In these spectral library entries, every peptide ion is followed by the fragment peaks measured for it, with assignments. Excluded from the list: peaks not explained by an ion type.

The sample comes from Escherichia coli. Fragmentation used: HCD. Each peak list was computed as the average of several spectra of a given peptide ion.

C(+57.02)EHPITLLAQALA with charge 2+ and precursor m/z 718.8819
101.07 47 Imm-Q
110.07 19 Imm-H
203.14 38 y2+
227.18 7 LL internal
271.14 19 AQA internal
417.20 12 b7-H2O++
426.21 22 b7++
427.14 26 b3+
473.74 7 b8-H2O++
482.75 63 b8++
509.26 9 b9-H2O++
518.27 58 b9++
582.30 19 b10++
617.82 30 b11++
637.28 15 b5+
738.32 18 b6+
833.40 20 b7-H2O+
851.41 97 b7+
936.50 8 a8+
964.49 100 b8+
1035.53 72 b9+
1163.59 23 b10+
1234.62 29 b11+
Chance of being right: 99%

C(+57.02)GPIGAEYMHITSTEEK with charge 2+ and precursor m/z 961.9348
147.11 12 y1+
155.08 7 GP internal
183.15 100 PI-CO internal
190.06 7 a2+
211.14 9 PI internal
218.06 36 b2+
258.14 20 y2-H2O+
276.16 24 y2+
315.11 77 b3+
387.19 9 y3-H2O+
400.20 69 a4+
405.20 7 y3+
428.20 15 b4+
457.22 7 a5+
485.22 7 b5+
506.25 9 y4+
528.26 6 a6+
556.25 8 b6+
593.28 21 y5+
685.30 7 b7+
694.33 50 y6+
807.41 21 y7+
944.47 33 y8+
1075.51 20 y9+
1238.58 23 y10+
1367.61 24 y11+
1438.65 18 y12+
1495.67 57 y13+
Chance of being right: 99%

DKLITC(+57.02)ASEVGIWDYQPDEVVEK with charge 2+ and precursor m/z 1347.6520
244.13 14 b2+
258.14 9 y2-H2O+
276.16 12 y2+
339.20 17 b3-H2O+
342.13 14 PDE internal
357.21 24 b3+
375.22 24 y3+
441.20 15 PDEV internal
470.30 22 b4+
474.29 14 y4+
540.27 9 PDEVV internal
603.34 18 y5+
802.41 14 b7+
815.41 100 y7+
926.45 13 y8-NH3+
943.48 13 y8+
1018.49 19 b9+
1106.54 28 y9+
1117.56 38 b10+
1174.58 11 b11+
1221.57 22 y10+
1287.66 23 b12+
1407.64 37 y11+
1577.75 46 y13+
1588.78 10 b14+
1676.82 17 y14+
1879.90 16 b16+
1880.89 24 b16+ 13C
1892.89 13 y16+
1893.89 17 y16+ 13C
2225.02 14 y19+
2226.01 24 y19+ 13C
Chance of being right: 99%